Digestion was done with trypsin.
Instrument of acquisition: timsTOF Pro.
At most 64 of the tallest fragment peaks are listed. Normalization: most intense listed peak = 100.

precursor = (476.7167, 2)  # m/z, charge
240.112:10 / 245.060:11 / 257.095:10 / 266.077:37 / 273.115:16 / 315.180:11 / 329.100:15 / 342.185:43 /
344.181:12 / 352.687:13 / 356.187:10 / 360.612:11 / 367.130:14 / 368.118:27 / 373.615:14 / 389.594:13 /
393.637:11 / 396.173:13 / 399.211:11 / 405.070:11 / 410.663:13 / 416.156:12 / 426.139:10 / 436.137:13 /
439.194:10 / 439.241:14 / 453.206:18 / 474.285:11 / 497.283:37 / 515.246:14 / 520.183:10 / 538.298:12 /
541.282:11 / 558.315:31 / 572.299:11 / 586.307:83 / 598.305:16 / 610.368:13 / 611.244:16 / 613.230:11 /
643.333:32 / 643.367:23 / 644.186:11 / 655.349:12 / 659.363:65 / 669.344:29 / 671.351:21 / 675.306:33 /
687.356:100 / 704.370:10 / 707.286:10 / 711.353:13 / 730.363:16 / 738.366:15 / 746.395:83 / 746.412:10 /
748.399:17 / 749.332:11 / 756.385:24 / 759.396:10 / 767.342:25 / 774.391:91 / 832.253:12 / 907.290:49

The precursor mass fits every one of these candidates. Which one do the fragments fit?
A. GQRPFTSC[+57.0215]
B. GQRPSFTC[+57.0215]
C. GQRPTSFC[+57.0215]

A fits best. Compare the matched b and y ions: 10 for A, 5 for B and 5 for C.

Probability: 0.98
Ions assigned:
mz,ion
266.077,y2
342.185,b3
344.181,b6++
367.130,y3
439.194,y7-H2O++
439.241,b4
558.315,a5
586.307,b5
611.244,y5
659.363,a6
669.344,b6-H2O
687.356,b6
746.395,a7
749.332,y6-H2O
756.385,b7-H2O
767.342,y6
774.391,b7